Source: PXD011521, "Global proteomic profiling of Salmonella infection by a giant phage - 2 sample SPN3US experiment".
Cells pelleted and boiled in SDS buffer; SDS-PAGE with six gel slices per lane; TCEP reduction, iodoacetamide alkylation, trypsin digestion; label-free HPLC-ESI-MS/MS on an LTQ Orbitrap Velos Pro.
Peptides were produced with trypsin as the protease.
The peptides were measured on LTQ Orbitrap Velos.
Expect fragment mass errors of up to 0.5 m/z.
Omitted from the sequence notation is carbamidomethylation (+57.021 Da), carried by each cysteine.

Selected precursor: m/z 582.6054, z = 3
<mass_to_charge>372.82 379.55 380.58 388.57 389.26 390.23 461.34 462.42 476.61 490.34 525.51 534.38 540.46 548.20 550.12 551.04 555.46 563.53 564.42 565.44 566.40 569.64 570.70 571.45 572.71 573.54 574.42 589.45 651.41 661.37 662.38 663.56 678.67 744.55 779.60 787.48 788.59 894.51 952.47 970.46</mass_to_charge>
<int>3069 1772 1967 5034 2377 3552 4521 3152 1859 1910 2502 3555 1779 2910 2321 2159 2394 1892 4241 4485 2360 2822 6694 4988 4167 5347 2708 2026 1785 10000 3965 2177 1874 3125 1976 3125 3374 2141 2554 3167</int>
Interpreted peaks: y(4) = 390.23, y(5) +A = 461.34, y(10)++ = 548.20, y(14)++ = 788.59, b(5) = 550.12, b(6) +T = 651.41, b(9) +ATF = 970.46, b(10)++ +P = 534.38, y(14)-H2O++ = 779.60, b(9)-H2O = 952.47, b(10)-H2O++ = 525.51
Peptide call: GISYETATFPW(+31.99)AASGR (90%)
Molecular formula: C78H112N20O26; Monoisotopic mass: 1744.8057 Da; Error: -6.5 ppm; Bonds covered: 7 of 15; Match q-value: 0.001; Precursor neutral mass: 1744.794 Da; Order taken from the database: G1-I2, S3-E5, A7-F9, A13-R16